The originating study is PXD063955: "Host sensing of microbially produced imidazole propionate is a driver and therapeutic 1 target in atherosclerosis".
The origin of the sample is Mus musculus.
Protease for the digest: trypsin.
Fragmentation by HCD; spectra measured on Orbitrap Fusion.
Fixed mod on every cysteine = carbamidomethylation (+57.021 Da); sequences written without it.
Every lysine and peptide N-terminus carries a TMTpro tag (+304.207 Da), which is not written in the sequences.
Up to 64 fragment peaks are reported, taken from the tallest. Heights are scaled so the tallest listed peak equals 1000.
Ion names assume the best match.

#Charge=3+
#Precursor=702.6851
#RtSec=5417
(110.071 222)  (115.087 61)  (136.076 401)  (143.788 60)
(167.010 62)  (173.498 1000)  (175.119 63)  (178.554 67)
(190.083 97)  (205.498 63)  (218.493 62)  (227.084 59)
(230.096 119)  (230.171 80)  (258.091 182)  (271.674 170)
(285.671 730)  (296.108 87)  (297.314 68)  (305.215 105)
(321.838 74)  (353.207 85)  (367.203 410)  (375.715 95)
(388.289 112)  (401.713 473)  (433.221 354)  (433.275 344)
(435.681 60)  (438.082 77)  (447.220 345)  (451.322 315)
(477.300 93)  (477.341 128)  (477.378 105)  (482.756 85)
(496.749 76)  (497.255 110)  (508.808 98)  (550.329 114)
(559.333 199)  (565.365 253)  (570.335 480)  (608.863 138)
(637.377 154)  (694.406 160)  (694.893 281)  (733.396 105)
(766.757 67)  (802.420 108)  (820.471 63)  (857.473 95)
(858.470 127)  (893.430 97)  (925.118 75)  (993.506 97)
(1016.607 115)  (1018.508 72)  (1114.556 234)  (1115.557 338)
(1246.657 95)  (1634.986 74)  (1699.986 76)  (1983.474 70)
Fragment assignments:
mz,ion
110.071,H immonium
136.076,Y immonium
285.671,b(3)(2+)
305.215,intact tag
367.203,b(4)(2+)
433.275,b(2)
447.220,b(5)(2+)
451.322,y(1)
496.749,b(6)(2+)
565.365,y(2)
570.335,b(3)
694.406,y(3)
733.396,b(4)
857.473,y(4)
893.430,b(5)
1114.556,y(6)
Putative peptide: GAHYCVPCYENK
Match confidence: 99%
PTMs: only the fixed ones
Precursor error: +0.7 ppm
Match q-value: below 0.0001
Protein match: Four and a half LIM domains protein 3 (Fhl3, Q9R059)
Residues: 146-157
Species: Mus musculus
Order not shown by the fragments: G1-A2, P7-C8